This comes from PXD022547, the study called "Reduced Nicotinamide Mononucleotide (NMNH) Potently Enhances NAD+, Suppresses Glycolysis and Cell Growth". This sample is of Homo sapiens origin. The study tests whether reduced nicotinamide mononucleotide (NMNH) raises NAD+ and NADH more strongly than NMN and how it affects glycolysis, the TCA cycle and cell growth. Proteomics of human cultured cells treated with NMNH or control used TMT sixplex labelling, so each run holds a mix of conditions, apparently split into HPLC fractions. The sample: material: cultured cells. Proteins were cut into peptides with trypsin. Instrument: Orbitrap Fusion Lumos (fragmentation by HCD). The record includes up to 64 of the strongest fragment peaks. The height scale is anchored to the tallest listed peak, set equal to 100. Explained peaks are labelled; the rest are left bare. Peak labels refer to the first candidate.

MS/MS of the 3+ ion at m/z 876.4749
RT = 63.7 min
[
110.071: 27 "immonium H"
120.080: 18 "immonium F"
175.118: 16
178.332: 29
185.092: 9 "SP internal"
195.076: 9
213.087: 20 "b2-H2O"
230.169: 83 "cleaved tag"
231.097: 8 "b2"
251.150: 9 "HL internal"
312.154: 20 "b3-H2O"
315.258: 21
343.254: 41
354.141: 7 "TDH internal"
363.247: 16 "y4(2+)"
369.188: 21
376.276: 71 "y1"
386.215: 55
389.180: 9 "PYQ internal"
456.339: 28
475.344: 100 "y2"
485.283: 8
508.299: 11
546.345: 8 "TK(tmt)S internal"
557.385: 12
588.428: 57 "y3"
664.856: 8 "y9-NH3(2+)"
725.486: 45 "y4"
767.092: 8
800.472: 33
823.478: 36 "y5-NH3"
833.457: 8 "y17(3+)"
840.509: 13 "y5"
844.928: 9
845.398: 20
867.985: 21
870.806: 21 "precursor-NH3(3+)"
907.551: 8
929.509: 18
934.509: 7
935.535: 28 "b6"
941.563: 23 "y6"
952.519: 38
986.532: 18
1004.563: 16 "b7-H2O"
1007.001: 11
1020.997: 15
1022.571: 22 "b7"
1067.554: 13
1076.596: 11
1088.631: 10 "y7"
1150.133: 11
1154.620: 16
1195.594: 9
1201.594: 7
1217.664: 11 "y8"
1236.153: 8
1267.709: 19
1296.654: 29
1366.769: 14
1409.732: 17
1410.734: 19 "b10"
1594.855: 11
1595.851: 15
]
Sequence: ETVFTK(tmt)SPYQEFTDHLVK(tmt) [firm, 99%]
Mods: a TMT 6/10/11-plex tag on K6 and a TMT 6/10/11-plex tag on K18 | Formula: C116[13C]8H189N25[15N]2O35 | Monoisotopic mass: 2626.4048 Da | Precursor error: -0.8 ppm | Share of listed intensity explained: 53% | Bond coverage: 12 of 17 | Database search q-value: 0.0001 | From protein: Small ribosomal subunit protein uS5 (RPS2, P15880) | Residues: 258-275 | Organism: Homo sapiens | Precursor neutral mass: 2626.403 Da